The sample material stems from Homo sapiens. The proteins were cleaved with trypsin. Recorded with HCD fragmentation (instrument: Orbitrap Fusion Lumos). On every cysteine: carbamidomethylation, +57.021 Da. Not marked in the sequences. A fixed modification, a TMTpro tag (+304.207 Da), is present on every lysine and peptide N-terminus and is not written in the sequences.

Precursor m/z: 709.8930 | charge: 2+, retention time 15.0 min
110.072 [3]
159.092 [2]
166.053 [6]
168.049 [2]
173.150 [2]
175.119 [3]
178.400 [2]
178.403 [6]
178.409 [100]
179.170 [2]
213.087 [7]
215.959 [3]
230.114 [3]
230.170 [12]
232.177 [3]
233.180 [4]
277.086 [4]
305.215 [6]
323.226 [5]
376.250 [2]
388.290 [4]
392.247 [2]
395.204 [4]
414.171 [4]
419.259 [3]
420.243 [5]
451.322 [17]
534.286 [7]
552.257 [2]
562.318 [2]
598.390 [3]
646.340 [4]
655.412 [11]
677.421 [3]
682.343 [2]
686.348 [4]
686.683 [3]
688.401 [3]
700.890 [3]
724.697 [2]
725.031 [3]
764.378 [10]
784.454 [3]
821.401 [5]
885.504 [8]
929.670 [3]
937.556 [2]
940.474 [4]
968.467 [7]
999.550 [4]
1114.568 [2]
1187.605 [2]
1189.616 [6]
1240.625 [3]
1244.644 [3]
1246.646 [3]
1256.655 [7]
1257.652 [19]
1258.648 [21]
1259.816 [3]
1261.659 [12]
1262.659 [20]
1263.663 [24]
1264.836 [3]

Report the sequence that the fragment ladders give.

The precursor sits at m/z 709.8930 with charge 2+, so the neutral mass is 1417.771 Da.

y series, read from the C-terminus, starting from water plus a proton (19.018):
y1 451.322: +432.304 = K(+304.21)
y2 598.390: +147.068 = F
y3 655.412: +57.022 = G
y4 784.454: +129.042 = E
y5 885.504: +101.050 = T
From the final y ion to the full peptide (MH+): 533.27 = possibly D + N, after taking off the terminal +304.21

The b ions, taken from the N-terminus, build up from a proton (1.007):
b1 419.259: +418.252 = N with the terminal +304.21
b2 534.286: +115.027 = D
b4 764.378: +230.092 = possibly E + T, or M + V
b5 821.401: +57.023 = G
b6 968.467: +147.066 = F
What is left from the last b ion to MH+ less water: 432.30 = K(+304.21)

The assignment is NDTEGFK, and calculation gives its mass as 1417.770 Da.

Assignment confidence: 99%
Fragment annotation:
cleaved tag: 305.215
b1: 419.259
y1: 451.322
b2: 534.286
y2: 598.390
y3: 655.412
prec-H2O++: 700.890
b4: 764.378
y4: 784.454
b5: 821.401
y5: 885.504
a6: 940.474
b6: 968.467